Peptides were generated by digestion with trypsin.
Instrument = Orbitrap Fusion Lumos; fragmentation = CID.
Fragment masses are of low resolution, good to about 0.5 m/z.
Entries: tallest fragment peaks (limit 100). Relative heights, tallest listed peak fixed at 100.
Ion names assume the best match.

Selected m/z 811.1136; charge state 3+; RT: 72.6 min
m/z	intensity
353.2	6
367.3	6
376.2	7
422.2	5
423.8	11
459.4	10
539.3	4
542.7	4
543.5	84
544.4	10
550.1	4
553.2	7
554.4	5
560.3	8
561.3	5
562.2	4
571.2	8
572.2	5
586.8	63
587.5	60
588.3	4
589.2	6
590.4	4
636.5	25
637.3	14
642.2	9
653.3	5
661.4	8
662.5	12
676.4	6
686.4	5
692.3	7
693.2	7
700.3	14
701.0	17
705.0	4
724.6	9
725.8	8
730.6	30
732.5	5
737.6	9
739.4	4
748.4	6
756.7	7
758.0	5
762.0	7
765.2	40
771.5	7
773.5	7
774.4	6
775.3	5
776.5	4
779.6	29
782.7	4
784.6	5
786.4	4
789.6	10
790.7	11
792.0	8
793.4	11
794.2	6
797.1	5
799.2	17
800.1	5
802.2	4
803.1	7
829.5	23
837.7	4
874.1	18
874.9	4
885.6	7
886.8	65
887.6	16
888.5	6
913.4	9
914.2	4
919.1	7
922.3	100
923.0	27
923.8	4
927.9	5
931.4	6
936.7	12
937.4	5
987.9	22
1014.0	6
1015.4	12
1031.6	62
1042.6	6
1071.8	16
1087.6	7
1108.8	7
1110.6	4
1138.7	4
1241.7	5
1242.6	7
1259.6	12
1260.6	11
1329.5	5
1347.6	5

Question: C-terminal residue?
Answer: K (lysine).

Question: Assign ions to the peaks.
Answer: 376.2 = y1; 423.8 = y3²⁺; 459.4 = y4²⁺; 543.5 = y6²⁺; 586.8 = y7²⁺; 636.5 = y8²⁺; 700.3 = y9²⁺; 765.2 = y10²⁺; 886.8 = y12²⁺; 922.3 = y13²⁺; 987.9 = y14²⁺; 730.6 = y16³⁺; 589.2 = b5; 1259.6 = b11; 793.4 = b15²⁺; 353.2 = b3-H2O; 571.2 = b5-H2O; 642.2 = b6-H2O; 829.5 = y11²⁺ or y3-NH3; 1260.6 = b11 13C

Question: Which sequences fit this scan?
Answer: ELQSMADQEQVSPAAIK(tmt)K(tmt), probability 99%

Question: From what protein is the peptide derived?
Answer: Pyrroline-5-carboxylate reductase 1, mitochondrial (PYCR1, P32322), residues 267 to 284.